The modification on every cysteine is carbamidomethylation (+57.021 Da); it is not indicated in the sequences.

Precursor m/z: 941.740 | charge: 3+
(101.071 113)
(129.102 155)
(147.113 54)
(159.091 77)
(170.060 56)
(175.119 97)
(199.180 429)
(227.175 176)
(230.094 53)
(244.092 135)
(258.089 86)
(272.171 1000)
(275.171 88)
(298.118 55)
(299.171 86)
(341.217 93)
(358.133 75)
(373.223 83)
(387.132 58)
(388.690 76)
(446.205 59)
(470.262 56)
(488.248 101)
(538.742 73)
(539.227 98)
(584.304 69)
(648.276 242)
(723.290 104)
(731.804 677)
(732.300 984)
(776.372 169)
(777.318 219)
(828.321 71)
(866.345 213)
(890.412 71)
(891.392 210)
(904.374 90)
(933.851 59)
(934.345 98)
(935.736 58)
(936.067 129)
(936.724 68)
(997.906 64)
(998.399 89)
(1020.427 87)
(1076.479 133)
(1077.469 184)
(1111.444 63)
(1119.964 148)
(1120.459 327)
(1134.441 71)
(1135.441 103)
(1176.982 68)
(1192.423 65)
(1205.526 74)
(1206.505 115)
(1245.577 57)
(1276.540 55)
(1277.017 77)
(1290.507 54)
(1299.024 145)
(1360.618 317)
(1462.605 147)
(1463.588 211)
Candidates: {"LLNENPFKCEDPCEGEN[+0.9840]KCSEPR": 0.98}
Explained intensity: 71%; Bonds covered: 17 of 22; Species: Homo sapiens; Order not fixed by the main ion series: P6-F7, C9-E10, P12-C13, S20-E21
Interpreted peaks: y1 at 175.119; y2 at 272.171; y4 at 488.248; y5 at 648.276; y6 at 776.372; y6++ at 388.690; y7 at 891.392; y7++ at 446.205; y8 at 1020.427; y9 at 1077.469; y9++ at 539.227; y10 at 1206.505; y12 at 1463.588; y12++ at 732.300; y15++ at 934.345; y16++ at 998.399; y18++ at 1120.459; y21++ at 1299.024; y21+++ at 866.345; b2 at 227.175; b3 at 341.217; b4 at 470.262; b5 at 584.304; b10 at 1245.577; b11 at 1360.618; b21++ at 1276.540; y12-H2O++ at 723.290; y18-H2O++ at 1111.444; y21-NH3++ at 1290.507; a2 at 199.180; p-H2O+++ at 935.736; p-NH3+++ at 936.067; internal PC-CO at 230.094; internal NE at 244.092; internal PC at 258.089; internal NEN at 358.133; internal PFK at 373.223; internal PCE at 387.132; internal PFKCED at 777.318

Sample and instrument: Organism: Homo sapiens. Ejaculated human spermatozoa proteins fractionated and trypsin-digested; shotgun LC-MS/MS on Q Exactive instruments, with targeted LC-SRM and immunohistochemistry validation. The sample: material: ejaculated spermatozoa. Peptides were generated by digestion with trypsin. Precursors were fragmented using HCD.